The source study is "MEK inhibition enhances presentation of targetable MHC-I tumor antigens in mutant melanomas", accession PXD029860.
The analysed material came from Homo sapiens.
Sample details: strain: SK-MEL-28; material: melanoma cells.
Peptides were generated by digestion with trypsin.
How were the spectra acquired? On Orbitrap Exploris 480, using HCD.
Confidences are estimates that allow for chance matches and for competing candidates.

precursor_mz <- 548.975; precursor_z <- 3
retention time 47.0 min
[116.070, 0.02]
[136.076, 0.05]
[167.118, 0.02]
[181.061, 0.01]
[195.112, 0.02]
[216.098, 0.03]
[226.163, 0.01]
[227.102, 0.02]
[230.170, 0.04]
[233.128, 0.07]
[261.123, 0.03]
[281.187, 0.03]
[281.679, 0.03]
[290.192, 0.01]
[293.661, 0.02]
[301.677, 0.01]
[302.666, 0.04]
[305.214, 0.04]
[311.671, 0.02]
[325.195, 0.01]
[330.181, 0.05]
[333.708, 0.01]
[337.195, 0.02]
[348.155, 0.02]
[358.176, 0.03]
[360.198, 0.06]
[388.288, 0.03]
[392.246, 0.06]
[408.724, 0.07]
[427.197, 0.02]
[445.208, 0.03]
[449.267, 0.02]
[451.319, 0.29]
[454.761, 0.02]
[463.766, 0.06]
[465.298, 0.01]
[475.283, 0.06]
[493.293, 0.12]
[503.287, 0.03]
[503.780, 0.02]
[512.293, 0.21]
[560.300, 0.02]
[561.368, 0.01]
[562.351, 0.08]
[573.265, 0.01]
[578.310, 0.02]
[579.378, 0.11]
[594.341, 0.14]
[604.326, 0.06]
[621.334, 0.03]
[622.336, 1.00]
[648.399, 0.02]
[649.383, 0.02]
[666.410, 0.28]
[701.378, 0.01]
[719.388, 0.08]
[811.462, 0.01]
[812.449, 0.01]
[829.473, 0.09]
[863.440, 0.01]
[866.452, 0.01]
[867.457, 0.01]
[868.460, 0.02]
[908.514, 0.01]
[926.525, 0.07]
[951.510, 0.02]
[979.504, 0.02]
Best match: [+304.2071]-STEPPYSQK[+304.2071] (confidence 0.99)
Modifications: a TMTpro tag on the N-terminus and a TMTpro tag on K9 | Chemical formula: C61[13C]14H119N13[15N]4O23 | Intensity explained: 86% | Neutral mass: 1643.903 Da | Peptide ends: one end was not made by the enzyme
Peak annotations:
136.076: Imm-Y
167.118: internal PP-CO
195.112: internal PP
216.098: internal SQ
226.163: y1 2+
227.102: internal EP
233.128: internal PY-CO
261.123: internal PY
281.679: y2-NH3 2+
290.192: y2 2+
305.214: intact tag
325.195: y3-NH3 2+
333.708: y3 2+
348.155: internal PYS
358.176: internal PPY
392.246: b1
445.208: internal PPYS
451.319: y1
454.761: y5-H2O 2+
463.766: y5 2+
465.298: a2
475.283: b2-H2O
493.293: b2
503.287: y6-H2O 2+
503.780: y6-NH3 2+
512.293: y6 2+
561.368: y2-H2O
562.351: y2-NH3
573.265: internal PPYSQ
579.378: y2
594.341: a3
604.326: b3-H2O
622.336: b3
648.399: y3-H2O
649.383: y3-NH3
666.410: y3
701.378: b4-H2O
719.388: b4
811.462: y4-H2O
812.449: y4-NH3
829.473: y4
908.514: y5-H2O
926.525: y5
951.510: a6
979.504: b6